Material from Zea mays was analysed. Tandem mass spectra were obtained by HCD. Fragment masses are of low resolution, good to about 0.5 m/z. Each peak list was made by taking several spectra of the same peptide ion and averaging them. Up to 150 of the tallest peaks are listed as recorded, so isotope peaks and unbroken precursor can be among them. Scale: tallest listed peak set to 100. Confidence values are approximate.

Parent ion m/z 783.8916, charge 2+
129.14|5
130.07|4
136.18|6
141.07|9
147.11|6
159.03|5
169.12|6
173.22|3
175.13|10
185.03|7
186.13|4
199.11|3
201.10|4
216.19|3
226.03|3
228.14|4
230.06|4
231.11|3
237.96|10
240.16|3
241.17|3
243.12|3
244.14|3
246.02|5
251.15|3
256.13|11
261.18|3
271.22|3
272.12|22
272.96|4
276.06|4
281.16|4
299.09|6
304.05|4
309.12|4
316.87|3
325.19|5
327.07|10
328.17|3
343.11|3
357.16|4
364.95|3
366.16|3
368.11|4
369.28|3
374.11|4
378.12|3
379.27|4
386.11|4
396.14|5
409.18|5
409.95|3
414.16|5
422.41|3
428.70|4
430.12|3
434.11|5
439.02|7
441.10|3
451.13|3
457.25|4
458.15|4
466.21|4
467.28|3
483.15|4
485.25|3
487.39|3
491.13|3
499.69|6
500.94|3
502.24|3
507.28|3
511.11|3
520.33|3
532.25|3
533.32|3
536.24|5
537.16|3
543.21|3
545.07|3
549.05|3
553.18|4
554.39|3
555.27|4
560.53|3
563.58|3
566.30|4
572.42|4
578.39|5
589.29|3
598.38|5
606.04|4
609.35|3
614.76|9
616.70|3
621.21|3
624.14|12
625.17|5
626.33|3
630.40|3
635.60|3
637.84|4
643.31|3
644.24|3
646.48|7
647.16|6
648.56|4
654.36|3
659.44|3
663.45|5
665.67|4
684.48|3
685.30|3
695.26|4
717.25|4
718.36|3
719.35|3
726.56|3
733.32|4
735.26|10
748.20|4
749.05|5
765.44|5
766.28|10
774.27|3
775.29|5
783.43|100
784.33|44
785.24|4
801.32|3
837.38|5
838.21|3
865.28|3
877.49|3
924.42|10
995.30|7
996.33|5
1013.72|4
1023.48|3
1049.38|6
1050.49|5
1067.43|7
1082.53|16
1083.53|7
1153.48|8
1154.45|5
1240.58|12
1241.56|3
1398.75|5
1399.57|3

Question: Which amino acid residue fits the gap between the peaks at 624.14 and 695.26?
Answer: Observed 71.12, residue mass 71.04, matched to alanine (A).

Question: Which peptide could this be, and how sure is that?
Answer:
1. APSASASASAAASYNLK [firm, 98%]

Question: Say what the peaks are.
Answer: 147.11 y1, 374.11 y3, 624.14 y5, 695.26 y6, 766.28 y7, 837.38 y8, 924.42 y9, 995.30 y10, 1082.53 y11, 1153.48 y12, 1240.58 y13, 1398.75 y15, 169.12 b2, 256.13 b3, 327.07 b4, 414.16 b5, 485.25 b6, 643.31 b8, 801.32 b10, 237.96 b3-H2O, 309.12 b4-H2O, 396.14 b5-H2O, 141.07 a2, 228.14 a3, 299.09 a4, 386.11 a5, 457.25 a6, 136.18 immonium Y, 838.21 y8 iso1, 996.33 y10 iso1, 1083.53 y11 iso1, 1154.45 y12 iso1, 1241.56 y13 iso1, 1399.57 y15 iso1

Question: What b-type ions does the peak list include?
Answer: b2, b3, b4, b5, b6, b8 and b10.